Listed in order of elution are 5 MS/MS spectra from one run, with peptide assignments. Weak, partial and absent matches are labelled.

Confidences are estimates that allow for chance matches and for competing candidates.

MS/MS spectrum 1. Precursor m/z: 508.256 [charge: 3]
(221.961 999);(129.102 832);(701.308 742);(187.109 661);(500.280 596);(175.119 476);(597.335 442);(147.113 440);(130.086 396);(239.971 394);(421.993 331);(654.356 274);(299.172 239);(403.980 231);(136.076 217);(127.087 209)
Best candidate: KDEVDGGPAGPPGGAAK
Confidence in the match: 0.90
Fragment matches:
y1 147.113
y6 500.280
y7 597.335
y7++ 299.172
y8 654.356
b7 701.308
y1-H2O 129.102
y1-NH3 130.086

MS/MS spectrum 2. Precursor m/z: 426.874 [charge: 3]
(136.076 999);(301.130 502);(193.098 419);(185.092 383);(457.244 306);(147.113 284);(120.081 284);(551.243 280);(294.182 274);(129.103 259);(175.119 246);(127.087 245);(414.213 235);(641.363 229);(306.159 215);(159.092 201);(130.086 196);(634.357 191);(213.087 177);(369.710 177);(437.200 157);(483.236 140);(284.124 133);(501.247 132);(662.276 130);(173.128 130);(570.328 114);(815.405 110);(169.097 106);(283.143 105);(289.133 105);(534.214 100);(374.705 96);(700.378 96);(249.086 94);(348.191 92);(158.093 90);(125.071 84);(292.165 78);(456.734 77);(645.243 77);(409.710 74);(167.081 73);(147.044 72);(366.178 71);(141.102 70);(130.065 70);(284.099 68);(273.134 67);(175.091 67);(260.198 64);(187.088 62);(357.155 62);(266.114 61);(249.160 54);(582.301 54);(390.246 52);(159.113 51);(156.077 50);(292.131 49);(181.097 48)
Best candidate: YHISVQNMMR
Confidence in the match: 0.99
Fragment matches:
y1 175.119
y2 306.159
y3 437.200
y4 551.243
b2 301.130
b3 414.213
b4 501.247
y1-NH3 158.093
y2-NH3 289.133
y4-NH3 534.214
y5-NH3 662.276
b4-H2O 483.236
b5-H2O 582.301
a2 273.134
Imm-Y 136.076

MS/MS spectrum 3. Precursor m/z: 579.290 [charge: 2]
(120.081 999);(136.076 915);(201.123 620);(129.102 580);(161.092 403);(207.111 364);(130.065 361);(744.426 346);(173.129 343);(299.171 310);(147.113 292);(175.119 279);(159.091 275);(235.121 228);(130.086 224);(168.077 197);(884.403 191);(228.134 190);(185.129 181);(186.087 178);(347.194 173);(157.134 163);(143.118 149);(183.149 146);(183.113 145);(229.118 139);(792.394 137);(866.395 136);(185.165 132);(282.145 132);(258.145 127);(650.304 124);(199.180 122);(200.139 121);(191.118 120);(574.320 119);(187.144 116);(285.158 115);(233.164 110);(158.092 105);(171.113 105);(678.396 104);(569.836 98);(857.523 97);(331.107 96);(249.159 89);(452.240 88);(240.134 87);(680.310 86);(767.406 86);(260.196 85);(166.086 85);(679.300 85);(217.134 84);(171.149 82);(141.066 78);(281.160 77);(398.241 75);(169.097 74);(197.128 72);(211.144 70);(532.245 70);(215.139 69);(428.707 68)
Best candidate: SFPHAGTWLAA
Confidence in the match: 0.55
Fragment matches:
y2 161.092
b8 884.403
b7-H2O 680.310
b8-H2O 866.395
a2 207.111
internal PHAGTW 650.304
Imm-F 120.081
Imm-W 159.091

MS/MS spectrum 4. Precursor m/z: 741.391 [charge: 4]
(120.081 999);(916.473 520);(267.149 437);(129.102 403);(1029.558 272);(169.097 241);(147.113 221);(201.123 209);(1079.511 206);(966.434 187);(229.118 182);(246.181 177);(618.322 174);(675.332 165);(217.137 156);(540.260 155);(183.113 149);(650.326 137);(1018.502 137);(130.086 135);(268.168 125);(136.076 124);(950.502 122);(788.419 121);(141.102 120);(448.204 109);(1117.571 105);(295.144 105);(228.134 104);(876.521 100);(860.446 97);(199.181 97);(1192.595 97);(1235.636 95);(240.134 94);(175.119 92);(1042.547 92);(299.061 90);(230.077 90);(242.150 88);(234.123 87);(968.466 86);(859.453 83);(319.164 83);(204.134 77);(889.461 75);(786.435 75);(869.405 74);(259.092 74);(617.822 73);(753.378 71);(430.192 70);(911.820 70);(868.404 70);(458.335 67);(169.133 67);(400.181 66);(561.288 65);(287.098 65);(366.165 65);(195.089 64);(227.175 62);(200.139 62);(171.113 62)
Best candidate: IDGN(+0.98)LVIRPYTPVSSDDDKGFVDLVVK
Confidence in the match: 0.35
Fragment matches:
y1 147.113
y2 246.181
y4 458.335
y8 876.521
y16++ 860.446
b2 229.118
y1-H2O 129.102
y1-NH3 130.086
y14-H2O++ 753.378
a2 201.123
Imm-F 120.081
Imm-Y 136.076

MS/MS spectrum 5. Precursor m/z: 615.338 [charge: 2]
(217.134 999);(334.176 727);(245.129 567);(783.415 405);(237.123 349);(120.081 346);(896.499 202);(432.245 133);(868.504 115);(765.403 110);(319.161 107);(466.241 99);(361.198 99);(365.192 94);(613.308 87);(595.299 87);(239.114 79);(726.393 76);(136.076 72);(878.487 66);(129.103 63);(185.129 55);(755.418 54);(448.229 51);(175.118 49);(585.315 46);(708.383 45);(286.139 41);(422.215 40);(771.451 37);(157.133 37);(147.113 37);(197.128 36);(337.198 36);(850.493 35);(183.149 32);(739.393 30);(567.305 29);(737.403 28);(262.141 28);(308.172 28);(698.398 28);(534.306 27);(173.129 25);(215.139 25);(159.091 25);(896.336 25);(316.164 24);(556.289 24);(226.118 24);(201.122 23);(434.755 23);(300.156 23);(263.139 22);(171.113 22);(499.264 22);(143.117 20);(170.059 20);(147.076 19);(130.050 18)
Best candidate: AGVHTFLGIPFA
Confidence in the match: 0.99
Fragment matches:
y2 237.123
y3 334.176
b4 365.192
b5 466.241
b6 613.308
b7 726.393
b8 783.415
b9 896.499
y3-H2O 316.164
b5-H2O 448.229
b6-H2O 595.299
b7-H2O 708.383
b8-H2O 765.403
b9-H2O 878.487
a4 337.198
a6 585.315
a7 698.398
a8 755.418
a9 868.504
internal LG-CO 143.117
internal LG 171.113
internal PF-CO 217.134
internal HT 239.114
internal PF 245.129
internal HTFL 499.264
Imm-F 120.081

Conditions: Source species: Mus musculus. The study examines how loss of complex I subunit NDUFS4, in a mouse model of Leigh syndrome, affects complex I structure, assembly and function. This dataset gives label-free relative quantification of proteins in kidney mitochondrial membranes from wild-type and ndufs4 knockout littermates, with repeated injections of one sample per genotype. Recorded for this sample: material: kidney mitochondrial membranes; genotype: wild type; health: healthy; time: age 4-5 weeks. Proteins were digested with trypsin. The peptide ions were fragmented by HCD; the mass spectrometer was Q Exactive HF.